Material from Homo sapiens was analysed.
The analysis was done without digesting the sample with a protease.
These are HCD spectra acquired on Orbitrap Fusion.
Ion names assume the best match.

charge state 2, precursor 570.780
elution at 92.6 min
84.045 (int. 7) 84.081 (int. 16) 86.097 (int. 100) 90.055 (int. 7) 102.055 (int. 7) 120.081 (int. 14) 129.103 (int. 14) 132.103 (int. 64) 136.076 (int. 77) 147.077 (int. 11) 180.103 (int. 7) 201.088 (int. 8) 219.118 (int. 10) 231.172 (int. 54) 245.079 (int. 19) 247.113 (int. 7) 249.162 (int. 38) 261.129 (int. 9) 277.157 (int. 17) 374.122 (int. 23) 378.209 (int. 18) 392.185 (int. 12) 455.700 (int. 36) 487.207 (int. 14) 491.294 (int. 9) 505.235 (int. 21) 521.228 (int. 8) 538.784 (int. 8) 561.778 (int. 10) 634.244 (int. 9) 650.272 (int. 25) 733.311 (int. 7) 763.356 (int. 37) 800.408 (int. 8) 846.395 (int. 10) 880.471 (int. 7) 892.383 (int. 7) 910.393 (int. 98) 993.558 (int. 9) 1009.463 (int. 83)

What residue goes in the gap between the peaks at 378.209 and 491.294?
The gap is 113.085, which matches leucine or isoleucine (L/I), residue mass 113.084.

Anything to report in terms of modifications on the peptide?
Yep: oxidation on M7.

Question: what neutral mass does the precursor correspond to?
A neutral mass of 1139.545 Da follows from (m/z − 1.00728) × 2.

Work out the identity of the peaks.
y1 = 132.103; y2 = 231.172; y3 = 378.209; y4 = 491.294; b2 = 277.157; b3 = 392.185; b4 = 521.228; b5 = 650.272; b6 = 763.356; b7 = 910.393; b8 = 1009.463; y7-CH4SO = 800.408; y7-H2O = 846.395; b7-H2O = 892.383; a2 = 249.162; precursor-CH4SO²⁺ = 538.784; precursor-H2O²⁺ = 561.778; internal M(+15.99)V-CO = 219.118; internal DE = 245.079; internal M(+15.99)V = 247.113; internal LM(+15.99) = 261.129; internal DEE = 374.122; internal LDEE = 487.207; E-H2O immonium = 84.045; L/I immonium = 86.097; E immonium = 102.055; Y immonium = 136.076

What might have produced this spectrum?
#1 YLDEELM(+15.99)VL 0.99

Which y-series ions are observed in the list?
y1, y2, y3 and y4.

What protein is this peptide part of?
LIM domain only protein 7 (LMO7, Q8WWI1), residues 1274 to 1282.

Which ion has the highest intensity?
The signal at m/z 86.097 is annotated L/I immonium: the immonium ion of leucine or isoleucine.